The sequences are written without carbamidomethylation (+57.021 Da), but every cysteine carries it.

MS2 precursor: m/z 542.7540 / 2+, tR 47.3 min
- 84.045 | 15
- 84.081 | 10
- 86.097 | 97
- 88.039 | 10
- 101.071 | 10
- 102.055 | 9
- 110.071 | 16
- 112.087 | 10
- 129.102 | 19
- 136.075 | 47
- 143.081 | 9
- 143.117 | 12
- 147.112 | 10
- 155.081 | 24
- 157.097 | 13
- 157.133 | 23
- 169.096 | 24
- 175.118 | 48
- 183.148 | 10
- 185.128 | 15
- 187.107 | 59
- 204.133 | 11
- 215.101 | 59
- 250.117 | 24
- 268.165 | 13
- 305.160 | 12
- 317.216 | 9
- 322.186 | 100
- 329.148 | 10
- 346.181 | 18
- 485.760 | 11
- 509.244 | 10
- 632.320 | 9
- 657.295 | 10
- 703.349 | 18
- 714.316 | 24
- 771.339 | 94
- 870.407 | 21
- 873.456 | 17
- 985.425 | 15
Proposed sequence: VDVGGGYDFR 0.99
PTMs: none; Monoisotopic mass: 1083.4985 Da; Share of listed intensity explained: 56%; Bond coverage: 7 of 9
Marked peaks:
m/z 88.04: imm D
m/z 112.09: imm R-17
m/z 129.10: internal VG-28
m/z 136.08: imm Y
m/z 157.10: internal VG
m/z 175.12: y1
m/z 187.11: a2
m/z 215.10: b2
m/z 305.16: y2-17
m/z 322.19: y2
m/z 329.15: y5^2
m/z 657.30: y5
m/z 714.32: y6
m/z 771.34: y7
m/z 870.41: y8
m/z 985.43: y9

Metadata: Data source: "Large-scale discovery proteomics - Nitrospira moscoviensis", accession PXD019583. Source organism: Nitrospira moscoviensis. Conditions of this sample: run type: fraction series; strain: M-1; genome: NZ_CP011801.1; material: cells; medium: NOB mineral salts medium with nitrite; setting: membrane bioreactor, steady state; extract: soluble protein fraction, high pH reversed-phase fractionated; fraction: high pH fraction 8. The digesting enzyme was trypsin. Acquisition instrument: Q Exactive.